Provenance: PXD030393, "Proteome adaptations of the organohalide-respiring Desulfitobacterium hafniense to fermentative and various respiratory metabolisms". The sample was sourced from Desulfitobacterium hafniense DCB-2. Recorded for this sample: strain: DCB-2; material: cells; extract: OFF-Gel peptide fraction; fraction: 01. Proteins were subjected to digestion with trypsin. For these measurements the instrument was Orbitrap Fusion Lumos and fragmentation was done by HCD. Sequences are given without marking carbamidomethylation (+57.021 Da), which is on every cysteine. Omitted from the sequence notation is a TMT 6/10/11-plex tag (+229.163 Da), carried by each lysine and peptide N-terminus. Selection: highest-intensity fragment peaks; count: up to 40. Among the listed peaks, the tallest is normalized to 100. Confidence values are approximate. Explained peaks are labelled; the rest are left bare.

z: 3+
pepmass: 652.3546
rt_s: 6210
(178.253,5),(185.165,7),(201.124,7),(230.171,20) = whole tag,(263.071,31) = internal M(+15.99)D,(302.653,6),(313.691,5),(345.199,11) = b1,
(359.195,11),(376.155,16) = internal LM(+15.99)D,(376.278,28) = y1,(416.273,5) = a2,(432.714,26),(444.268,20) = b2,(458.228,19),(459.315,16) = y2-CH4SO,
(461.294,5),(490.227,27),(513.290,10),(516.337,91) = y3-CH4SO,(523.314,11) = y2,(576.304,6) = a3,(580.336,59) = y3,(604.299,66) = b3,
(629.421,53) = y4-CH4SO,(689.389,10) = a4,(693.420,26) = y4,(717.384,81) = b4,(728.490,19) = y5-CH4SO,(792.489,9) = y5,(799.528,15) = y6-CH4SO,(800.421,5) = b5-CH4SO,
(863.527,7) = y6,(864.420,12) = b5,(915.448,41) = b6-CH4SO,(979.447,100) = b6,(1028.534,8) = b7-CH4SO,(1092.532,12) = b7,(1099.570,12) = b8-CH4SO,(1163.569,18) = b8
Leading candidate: DVCLM(+15.99)DLAVIGM(+15.99)K
Est. probability: 0.99
Next best: none
Mods: oxidation on M5 and oxidation on M12
Precursor error: +3.9 ppm
Matched intensity: 86%
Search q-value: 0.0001
Protein: Phosphoribosylformylglycinamidine synthase (Dhaf_1471, B8FNZ8)
Residues whose order the peaks leave open: none